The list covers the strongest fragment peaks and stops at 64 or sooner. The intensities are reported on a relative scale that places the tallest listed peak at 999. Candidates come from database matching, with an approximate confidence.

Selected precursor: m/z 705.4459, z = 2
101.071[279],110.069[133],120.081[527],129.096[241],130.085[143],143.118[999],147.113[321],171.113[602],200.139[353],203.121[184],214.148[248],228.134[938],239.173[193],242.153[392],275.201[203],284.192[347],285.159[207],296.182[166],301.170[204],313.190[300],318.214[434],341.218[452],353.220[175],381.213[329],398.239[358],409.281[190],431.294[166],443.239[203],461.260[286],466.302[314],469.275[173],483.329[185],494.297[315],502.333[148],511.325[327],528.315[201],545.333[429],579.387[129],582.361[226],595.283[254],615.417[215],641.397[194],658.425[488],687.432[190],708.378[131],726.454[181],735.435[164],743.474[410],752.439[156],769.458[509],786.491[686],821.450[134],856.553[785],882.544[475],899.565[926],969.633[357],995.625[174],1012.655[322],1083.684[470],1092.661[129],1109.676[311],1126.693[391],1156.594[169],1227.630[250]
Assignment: GILNLLQLNIK[Carbamyl]K (strong)
Precursor mass error: +0.5 ppm; Cleavages seen: 10 of 11; From protein: Vitellogenin (EOD39_12989, A0A662YPP2); Location: 131-142; Measured neutral mass: 1408.877 Da
Fragment ions: 147.113 is y1, 318.214 is y2, 431.294 is y3, 545.333 is y4, 658.425 is y5, 786.491 is y6, 899.565 is y7, 1012.655 is y8, 1126.693 is y9, 171.113 is b2, 284.192 is b3, 398.239 is b4, 511.325 is b5, 1092.661 is b10, 130.085 is y1-NH3, 528.315 is y4-NH3, 641.397 is y5-NH3, 769.458 is y6-NH3, 882.544 is y7-NH3, 995.625 is y8-NH3, 1109.676 is y9-NH3, 381.213 is b4-NH3, 494.297 is b5-NH3, 735.435 is b7-NH3, 143.118 is a2, 483.329 is a5, 200.139 is int LN-CO, 228.134 is int LN, 341.218 is int ILN, 469.275 is int NLLQ, 101.071 is imm. Q

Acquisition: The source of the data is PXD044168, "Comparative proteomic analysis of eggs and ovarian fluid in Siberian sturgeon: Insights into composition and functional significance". This one is from Acipenser baerii. Digested with trypsin. These spectra were measured on Orbitrap Exploris 480.